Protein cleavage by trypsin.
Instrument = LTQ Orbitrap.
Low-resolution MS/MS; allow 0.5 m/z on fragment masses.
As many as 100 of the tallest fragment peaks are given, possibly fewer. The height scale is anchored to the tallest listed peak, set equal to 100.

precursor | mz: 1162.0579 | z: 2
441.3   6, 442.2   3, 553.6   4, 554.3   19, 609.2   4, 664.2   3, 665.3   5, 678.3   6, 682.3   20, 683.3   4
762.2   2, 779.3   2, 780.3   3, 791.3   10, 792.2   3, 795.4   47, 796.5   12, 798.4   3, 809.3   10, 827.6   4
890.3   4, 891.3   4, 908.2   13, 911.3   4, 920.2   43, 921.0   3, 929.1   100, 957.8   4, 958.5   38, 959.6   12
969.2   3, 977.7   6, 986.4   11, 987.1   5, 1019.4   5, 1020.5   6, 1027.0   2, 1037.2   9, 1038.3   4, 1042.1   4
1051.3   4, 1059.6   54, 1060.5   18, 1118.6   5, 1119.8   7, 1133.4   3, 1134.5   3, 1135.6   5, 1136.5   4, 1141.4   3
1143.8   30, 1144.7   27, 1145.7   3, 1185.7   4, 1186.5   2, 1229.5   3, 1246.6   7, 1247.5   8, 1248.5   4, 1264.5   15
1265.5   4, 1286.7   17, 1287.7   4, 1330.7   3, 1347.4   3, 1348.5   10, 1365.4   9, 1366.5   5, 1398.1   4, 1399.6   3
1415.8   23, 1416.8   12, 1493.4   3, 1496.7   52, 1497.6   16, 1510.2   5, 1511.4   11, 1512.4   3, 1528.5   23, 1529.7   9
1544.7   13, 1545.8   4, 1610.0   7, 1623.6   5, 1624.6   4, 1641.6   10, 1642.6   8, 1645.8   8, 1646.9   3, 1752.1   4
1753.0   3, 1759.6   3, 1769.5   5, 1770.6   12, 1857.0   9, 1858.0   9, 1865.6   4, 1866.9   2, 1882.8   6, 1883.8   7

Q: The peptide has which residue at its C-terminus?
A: R, arginine.

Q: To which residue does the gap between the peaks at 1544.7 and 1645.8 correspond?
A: That is a gap of 101.1, so it matches threonine (T) (residue mass 101.0).

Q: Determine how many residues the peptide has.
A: A total of 19 residues.

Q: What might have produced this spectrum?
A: GFFDPNTEENLTYLQLMER[Label:13C(6)]
Estimated probability: 0.99
Also possible: -

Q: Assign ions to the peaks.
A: 554.3 -> y4, 664.2 -> y5-18, 665.3 -> y5-17, 678.3 -> b6, 682.3 -> y5, 683.3 -> y5 13C, 762.2 -> b7-17, 779.3 -> b7, 795.4 -> y6, 796.5 -> y6 13C, 890.3 -> b8-18, 908.2 -> b8, 920.2 -> y15-18^2, 929.1 -> y15^2, 958.5 -> y7, 959.6 -> y7 13C, 986.4 -> y16^2, 1019.4 -> b9-18, 1059.6 -> y8, 1060.5 -> y8 13C, 1133.4 -> b10-18, 1246.6 -> b11-18, 1247.5 -> b11-17, 1248.5 -> b11-17 13C, 1264.5 -> b11, 1265.5 -> b11 13C, 1286.7 -> y10, 1287.7 -> y10 13C, 1348.5 -> b12-17, 1415.8 -> y11, 1416.8 -> y11 13C, 1528.5 -> b13, 1529.7 -> b13 13C, 1544.7 -> y12, 1545.8 -> y12 13C, 1641.6 -> b14, 1642.6 -> b14 13C, 1645.8 -> y13, 1646.9 -> y13 13C, 1857.0 -> y15, 1858.0 -> y15 13C, 1882.8 -> b16, 1883.8 -> b16 13C

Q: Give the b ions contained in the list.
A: b6, b7, b8, b11, b13, b14 and b16.

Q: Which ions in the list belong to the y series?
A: y4, y5, y6, y7, y8, y10, y11, y12, y13, y15 and y16.

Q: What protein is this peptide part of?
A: Plectin (Plec, Q9QXS1), residues 4233 to 4251.